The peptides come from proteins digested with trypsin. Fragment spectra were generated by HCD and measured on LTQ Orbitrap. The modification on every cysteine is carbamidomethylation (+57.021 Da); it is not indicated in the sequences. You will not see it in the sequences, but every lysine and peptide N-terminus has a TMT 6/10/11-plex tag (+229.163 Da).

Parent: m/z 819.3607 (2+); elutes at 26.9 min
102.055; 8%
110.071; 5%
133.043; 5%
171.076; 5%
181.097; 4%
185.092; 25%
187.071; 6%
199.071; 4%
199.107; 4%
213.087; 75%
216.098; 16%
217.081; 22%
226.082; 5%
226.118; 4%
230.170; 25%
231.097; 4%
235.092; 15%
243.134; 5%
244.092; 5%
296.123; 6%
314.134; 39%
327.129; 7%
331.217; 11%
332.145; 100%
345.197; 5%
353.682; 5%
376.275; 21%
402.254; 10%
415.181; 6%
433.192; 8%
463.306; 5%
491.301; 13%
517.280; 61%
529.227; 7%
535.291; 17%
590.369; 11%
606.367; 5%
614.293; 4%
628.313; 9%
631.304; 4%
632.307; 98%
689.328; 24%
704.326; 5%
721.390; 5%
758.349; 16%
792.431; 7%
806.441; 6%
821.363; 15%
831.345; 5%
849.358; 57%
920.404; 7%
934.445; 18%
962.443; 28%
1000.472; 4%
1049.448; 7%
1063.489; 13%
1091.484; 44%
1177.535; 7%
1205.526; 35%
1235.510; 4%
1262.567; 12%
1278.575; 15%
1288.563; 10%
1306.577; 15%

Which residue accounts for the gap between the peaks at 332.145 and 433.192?
The observed gap, 101.047, agrees with the residue mass of threonine (T), 101.048.

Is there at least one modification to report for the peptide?
Modifications to report: none.

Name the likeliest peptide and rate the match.
TADDGCLENTPDT
Estimated confidence: 99%
Lower-ranked matches: none close

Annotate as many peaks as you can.
102.055 y1-H2O, 133.043 imm. C(cam), 181.097 int(TP-H2O), 185.092 int(PD-CO), 187.071 int(AD), 199.107 int(TP), 213.087 int(PD), 216.098 int(NT), 217.081 y2-H2O, 226.082 int(EN-H2O), 230.170 intact tag, 235.092 y2, 243.134 int(LE), 244.092 int(EN), 314.134 y3-H2O, 331.217 b1, 332.145 y3, 402.254 b2, 415.181 y4-H2O, 433.192 y4, 517.280 b3, 529.227 y5-H2O, 614.293 b4-H2O, 632.307 b4, 689.328 b5, 821.363 a6, 831.345 b6-H2O, 849.358 b6, 934.445 a7, 962.443 b7, 1063.489 a8, 1091.484 b8, 1177.535 a9, 1205.526 b9, 1278.575 a10, 1288.563 b10-H2O, 1306.577 b10

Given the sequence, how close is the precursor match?
Theory gives m/z 819.3617; the error is then -1.3 ppm.

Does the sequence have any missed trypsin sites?
No.

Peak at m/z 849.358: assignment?
mz=849.358; ion=b6; description=the first 6 residues (TADDGC), charge 1+